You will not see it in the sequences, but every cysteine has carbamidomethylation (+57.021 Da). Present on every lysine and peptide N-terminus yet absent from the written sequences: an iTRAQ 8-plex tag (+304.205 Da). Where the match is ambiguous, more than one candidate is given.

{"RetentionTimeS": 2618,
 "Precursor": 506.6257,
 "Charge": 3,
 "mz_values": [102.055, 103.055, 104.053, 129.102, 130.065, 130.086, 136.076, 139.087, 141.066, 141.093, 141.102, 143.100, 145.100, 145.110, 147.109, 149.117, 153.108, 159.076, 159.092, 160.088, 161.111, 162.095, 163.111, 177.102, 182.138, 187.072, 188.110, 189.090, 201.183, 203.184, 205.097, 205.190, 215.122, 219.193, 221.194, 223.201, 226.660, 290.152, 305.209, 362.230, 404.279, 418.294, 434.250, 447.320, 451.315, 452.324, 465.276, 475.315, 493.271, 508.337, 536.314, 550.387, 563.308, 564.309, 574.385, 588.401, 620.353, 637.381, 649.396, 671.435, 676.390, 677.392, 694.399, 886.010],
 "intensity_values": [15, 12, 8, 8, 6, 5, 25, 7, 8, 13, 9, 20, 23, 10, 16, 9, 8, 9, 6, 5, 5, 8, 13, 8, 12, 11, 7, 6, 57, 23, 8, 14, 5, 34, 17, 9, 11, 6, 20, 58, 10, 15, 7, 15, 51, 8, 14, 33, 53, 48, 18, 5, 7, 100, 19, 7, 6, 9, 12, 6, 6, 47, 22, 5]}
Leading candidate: GMALFGEGK (prob. 99%)
Monoisotopic mass: 1516.8533 Da; Explained intensity: 48%; Backbone bonds with an ion: 8 of 8; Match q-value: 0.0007; Protein: Apolipoprotein B-100 (APOB, P04114); Measured neutral mass: 1516.855 Da; Residues whose order the peaks leave open: none
Labelled peaks:
immonium E	102.06
immonium M	104.05
internal GE-28	159.08
internal FG-28	177.10
internal GE	187.07
internal FG	205.10
whole tag	305.21
b1	362.23
y1	451.32
a2	465.28
b2	493.27
y2	508.34
a3	536.31
b3	564.31
y3-17	620.35
y3	637.38
a4	649.40
y4-18	676.39
b4	677.39
y4	694.40

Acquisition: The sample was sourced from Homo sapiens. Conditions of this sample: material: uterosacral ligament connective tissue. Enzyme used for proteolysis: trypsin. Instrument used: Q Exactive.